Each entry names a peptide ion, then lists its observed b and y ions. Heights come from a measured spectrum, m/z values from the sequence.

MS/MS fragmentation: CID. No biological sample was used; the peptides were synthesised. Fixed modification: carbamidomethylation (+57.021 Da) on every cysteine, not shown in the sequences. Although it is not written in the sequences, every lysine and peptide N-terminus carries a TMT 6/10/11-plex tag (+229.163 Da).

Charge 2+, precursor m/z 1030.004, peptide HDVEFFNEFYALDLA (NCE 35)
BEGIN PEAKS
559.777 1 (b7++)
581.324 1 (b3)
624.298 7 (b8++)
665.350 2 (y6)
697.833 25 (b9++)
710.367 2 (b4)
779.364 19 (b10++)
812.419 3 (y7)
814.883 47 (b11++)
857.435 7 (b5)
871.425 18 (b12++)
928.938 100 (b13++)
941.461 17 (y8)
985.480 30 (b14++)
1004.504 9 (b6)
1055.504 2 (y9)
1118.547 4 (b7)
1247.589 5 (b8)
1394.658 6 (b9)
1557.721 4 (b10)
1628.758 1 (b11)
END PEAKS

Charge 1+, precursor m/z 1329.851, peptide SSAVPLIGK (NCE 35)
BEGIN PEAKS
376.276 2 (y1)
404.234 3 (b2)
433.297 9 (y2)
475.271 13 (b3)
546.381 12 (y3)
574.340 33 (b4)
659.465 1 (y4)
671.393 4 (b5)
756.518 100 (y5)
784.477 20 (b6)
855.586 9 (y6)
897.561 29 (b7)
926.624 5 (y7)
954.582 9 (b8)
1013.656 9 (y8)
END PEAKS

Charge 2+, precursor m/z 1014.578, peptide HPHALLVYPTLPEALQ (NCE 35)
BEGIN PEAKS
367.229 4 (b1)
460.240 5 (y4)
557.293 40 (y5)
580.843 15 (b8++)
601.341 3 (b3)
629.369 2 (b9++)
670.377 21 (y6)
672.378 6 (b4)
679.893 7 (b10++)
736.435 17 (b11++)
785.462 12 (b5)
849.482 18 (b13++)
868.477 43 (y8)
885.001 61 (b14++)
898.546 21 (b6)
941.543 49 (b15++)
997.614 54 (b7)
1031.541 21 (y9)
1130.609 3 (y10)
1160.678 100 (b8)
1243.693 1 (y11)
1257.731 2 (b9)
1358.778 4 (b10)
1427.814 5 (y13)
1471.862 52 (b11)
1568.915 5 (b12)
1661.926 4 (y15)
1768.995 1 (b14)
END PEAKS

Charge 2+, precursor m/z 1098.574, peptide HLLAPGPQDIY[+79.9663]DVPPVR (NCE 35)
BEGIN PEAKS
367.229 19 (b1)
371.240 2 (y3)
468.293 41 (y4)
480.313 36 (b2)
567.361 53 (y5)
593.397 62 (b3)
636.369 5 (b10++)
664.434 91 (b4)
682.388 2 (y6)
757.884 1 (b11++)
761.487 2 (b5)
766.861 2 (y13++)
818.509 6 (b6)
925.418 5 (y7)
1011.519 1 (b16++)
1038.502 30 (y8)
1043.620 4 (b8)
1153.529 5 (y9)
1158.647 24 (b9)
1271.731 4 (b10)
1378.640 11 (y11)
1435.662 47 (y12)
1514.761 6 (b11)
1532.714 100 (y13)
1603.752 10 (y14)
1629.788 35 (b12)
1716.836 11 (y15)
1728.856 31 (b13)
1829.920 7 (y16)
END PEAKS

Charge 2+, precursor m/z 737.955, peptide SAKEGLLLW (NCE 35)
BEGIN PEAKS
317.202 2 (b1)
318.181 2 (y2)
437.774 15 (b4++)
466.284 15 (b5++)
522.826 40 (b6++)
579.368 100 (b7++)
579.858 87 (y8++)
601.371 3 (y5)
635.910 65 (b8++)
730.413 2 (y6)
745.497 1 (b3)
874.540 2 (b4)
931.561 1 (b5)
1044.645 5 (b6)
1087.671 1 (y7)
1157.729 4 (b7)
1158.708 5 (y8)
1270.813 1 (b8)
END PEAKS

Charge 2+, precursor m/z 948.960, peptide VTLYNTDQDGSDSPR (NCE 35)
BEGIN PEAKS
272.172 1 (y2)
329.239 12 (b1)
359.204 36 (y3)
430.286 11 (b2)
474.231 2 (y4)
543.370 19 (b3)
561.263 2 (y5)
618.284 100 (y6)
706.434 18 (b4)
733.311 7 (y7)
734.321 1 (y13++)
784.845 1 (y14++)
820.477 13 (b5)
861.370 61 (y8)
921.524 10 (b6)
976.397 6 (y9)
1036.551 92 (b7)
1077.444 7 (y10)
1164.610 9 (b8)
1191.487 14 (y11)
1279.637 84 (b9)
1336.658 3 (b10)
1354.551 22 (y12)
1423.690 3 (b11)
1467.635 9 (y13)
1538.717 50 (b12)
1568.682 24 (y14)
1625.749 6 (b13)
1722.802 3 (b14)
END PEAKS

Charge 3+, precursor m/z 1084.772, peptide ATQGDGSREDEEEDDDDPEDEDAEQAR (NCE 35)
BEGIN PEAKS
374.215 3 (y3)
501.762 2 (b8++)
503.257 1 (y4)
530.314 1 (b3)
566.283 2 (b9++)
574.294 19 (y5)
587.335 2 (b4)
623.797 27 (b10++)
688.318 6 (b11++)
689.321 4 (y6)
702.362 29 (b5)
752.839 6 (b12++)
759.383 1 (b6)
817.361 12 (b13++)
818.364 24 (y7)
874.874 71 (b14++)
932.388 35 (b15++)
933.391 8 (y8)
989.901 38 (b16++)
1002.517 1 (b8)
1047.414 100 (b17++)
1061.378 4 (y18++)
1062.433 2 (y9)
1159.486 94 (y10)
1160.462 37 (b19++)
1217.976 35 (b20++)
1246.586 3 (b10)
1247.466 2 (y21++)
1274.513 16 (y11)
1275.977 32 (y22++)
1282.497 5 (b21++)
1340.010 38 (b22++)
1375.629 2 (b11)
1389.540 16 (y12)
1426.030 1 (y25++)
1440.050 4 (b24++)
1476.554 1 (y26++)
1504.080 2 (b25++)
1504.567 22 (y13)
1539.598 5 (b26++)
1619.594 4 (y14)
1633.714 2 (b13)
1748.637 1 (y15)
1877.679 1 (y16)
END PEAKS

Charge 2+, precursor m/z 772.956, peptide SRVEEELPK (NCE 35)
BEGIN PEAKS
317.202 3 (b1)
376.276 23 (y1)
415.732 1 (b5++)
473.328 100 (y2)
480.253 3 (b6++)
536.795 3 (b7++)
572.372 5 (b3)
585.322 6 (b8++)
586.413 30 (y3)
614.859 5 (y8++)
701.414 34 (b4)
715.455 24 (y4)
830.457 35 (b5)
844.498 25 (y5)
959.500 57 (b6)
973.540 7 (y6)
1072.584 52 (b7)
1169.636 4 (b8)
END PEAKS

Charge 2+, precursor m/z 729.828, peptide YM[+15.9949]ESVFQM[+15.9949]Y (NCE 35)
BEGIN PEAKS
329.117 30 (y2)
457.175 21 (y3)
540.269 3 (b2)
604.244 58 (y4)
669.312 6 (b3)
703.312 6 (y5)
756.344 9 (b4)
790.344 3 (y6)
855.412 100 (b5)
1002.480 67 (b6)
1130.539 64 (b7)
END PEAKS

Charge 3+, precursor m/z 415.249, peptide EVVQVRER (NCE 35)
BEGIN PEAKS
175.119 60 (y1)
230.635 13 (y3++)
280.169 7 (y4++)
304.162 11 (y2)
344.198 6 (y5++)
359.213 26 (b1)
393.733 38 (y6++)
443.267 68 (y7++)
458.281 90 (b2)
460.263 10 (y3)
470.793 14 (b6++)
535.314 100 (b7++)
557.350 46 (b3)
559.331 15 (y4)
685.408 13 (b4)
687.390 6 (y5)
784.477 2 (b5)
786.458 2 (y6)
END PEAKS

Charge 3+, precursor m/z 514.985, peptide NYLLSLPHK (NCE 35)
BEGIN PEAKS
257.171 38 (y2++)
305.697 100 (y3++)
344.213 1 (b1)
362.239 5 (y4++)
376.276 46 (y1)
405.755 6 (y5++)
462.297 2 (y6++)
507.276 7 (b2)
584.340 7 (b8++)
600.371 1 (y8++)
610.387 86 (y3)
620.361 18 (b3)
723.471 2 (y4)
733.445 12 (b4)
810.503 2 (y5)
820.477 27 (b5)
933.561 24 (b6)
END PEAKS

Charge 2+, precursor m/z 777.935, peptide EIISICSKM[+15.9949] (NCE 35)
BEGIN PEAKS
359.213 30 (b1)
472.297 41 (b2)
523.311 3 (y2)
585.381 49 (b3)
610.343 7 (y3)
672.413 32 (b4)
695.412 100 (b8++)
770.374 19 (y4)
785.497 9 (b5)
883.458 13 (y5)
945.528 9 (b6)
970.490 38 (y6)
1032.560 4 (b7)
1083.574 21 (y7)
1196.658 15 (y8)
END PEAKS